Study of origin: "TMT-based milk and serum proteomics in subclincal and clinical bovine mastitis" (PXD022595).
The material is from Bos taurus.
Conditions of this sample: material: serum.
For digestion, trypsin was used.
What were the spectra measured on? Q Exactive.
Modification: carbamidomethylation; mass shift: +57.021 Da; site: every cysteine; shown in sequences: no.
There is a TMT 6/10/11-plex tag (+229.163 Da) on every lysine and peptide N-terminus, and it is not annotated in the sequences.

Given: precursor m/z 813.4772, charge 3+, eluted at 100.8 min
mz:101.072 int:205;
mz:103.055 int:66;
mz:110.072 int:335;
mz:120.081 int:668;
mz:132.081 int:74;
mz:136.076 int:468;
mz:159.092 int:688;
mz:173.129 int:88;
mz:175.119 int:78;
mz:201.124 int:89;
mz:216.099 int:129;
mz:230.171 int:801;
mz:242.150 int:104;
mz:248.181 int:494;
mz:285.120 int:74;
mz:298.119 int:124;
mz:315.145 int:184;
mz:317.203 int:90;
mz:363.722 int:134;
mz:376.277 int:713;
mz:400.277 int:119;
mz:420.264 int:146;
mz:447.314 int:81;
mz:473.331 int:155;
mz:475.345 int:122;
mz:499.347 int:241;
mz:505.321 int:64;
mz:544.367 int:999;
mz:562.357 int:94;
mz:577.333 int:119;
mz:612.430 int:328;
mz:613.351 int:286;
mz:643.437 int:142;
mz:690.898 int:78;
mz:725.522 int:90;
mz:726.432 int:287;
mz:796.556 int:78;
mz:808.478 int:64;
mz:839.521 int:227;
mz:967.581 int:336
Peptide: SPAQILQWQVLSNTVPAK (prob. 99%)
Modifications: only the fixed ones; Molecular formula: C106[13C]8H186N26[15N]2O30; Matched intensity: 50%; Bond coverage: 9 of 17; Observed mass: 2437.410 Da
Ions assigned: 101.072 -> Imm-Q | 159.092 -> Imm-W | 230.171 -> whole tag | 317.203 -> b1 | 376.277 -> y1 | 447.314 -> y2 | 544.367 -> y3 | 613.351 -> b4 | 643.437 -> y4 | 726.432 -> b5 | 839.521 -> b6 | 967.581 -> b7